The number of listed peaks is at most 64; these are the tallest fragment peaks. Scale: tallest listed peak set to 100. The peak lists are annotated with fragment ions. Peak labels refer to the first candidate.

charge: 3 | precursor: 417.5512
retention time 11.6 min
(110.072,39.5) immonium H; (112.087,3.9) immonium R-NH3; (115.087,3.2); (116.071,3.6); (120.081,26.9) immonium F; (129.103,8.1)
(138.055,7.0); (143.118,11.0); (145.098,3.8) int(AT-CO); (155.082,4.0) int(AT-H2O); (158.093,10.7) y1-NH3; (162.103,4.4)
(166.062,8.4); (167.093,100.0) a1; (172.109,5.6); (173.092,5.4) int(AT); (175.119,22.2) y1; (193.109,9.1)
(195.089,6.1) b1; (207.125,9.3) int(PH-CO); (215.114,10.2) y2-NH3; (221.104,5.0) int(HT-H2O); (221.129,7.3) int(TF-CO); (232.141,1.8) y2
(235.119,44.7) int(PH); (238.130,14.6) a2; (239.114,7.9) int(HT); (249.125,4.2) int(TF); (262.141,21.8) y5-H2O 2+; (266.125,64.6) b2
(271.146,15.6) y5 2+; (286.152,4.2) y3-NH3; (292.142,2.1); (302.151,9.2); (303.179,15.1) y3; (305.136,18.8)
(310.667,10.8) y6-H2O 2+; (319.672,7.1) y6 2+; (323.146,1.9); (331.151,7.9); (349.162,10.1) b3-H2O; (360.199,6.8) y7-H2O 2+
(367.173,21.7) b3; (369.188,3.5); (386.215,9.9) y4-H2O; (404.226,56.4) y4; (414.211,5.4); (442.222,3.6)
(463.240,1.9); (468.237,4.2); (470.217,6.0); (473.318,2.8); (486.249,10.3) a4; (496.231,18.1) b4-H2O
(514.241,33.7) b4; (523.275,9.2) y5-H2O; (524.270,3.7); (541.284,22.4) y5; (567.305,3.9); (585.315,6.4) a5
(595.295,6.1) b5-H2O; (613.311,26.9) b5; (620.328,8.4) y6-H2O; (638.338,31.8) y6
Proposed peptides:
1. [Carbamidomethyl]-HATFVPHTAGR (prob. 45%)
2. H[Carbamidomethyl]ATFVPHTAGR (prob. 40%)

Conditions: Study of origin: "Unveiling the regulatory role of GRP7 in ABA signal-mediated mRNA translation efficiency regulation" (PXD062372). Species: Arabidopsis thaliana. Recorded for this sample: material: seedlings, 3 days old; strain: Col-0; genotype: pACTIN2::FLAG-eL18y transgenic; extract: anti-FLAG immunoprecipitate; method: in-gel digest, nanoLC-MS/MS Q Exactive. Proteins were digested with trypsin. The spectra were recorded with HCD fragmentation.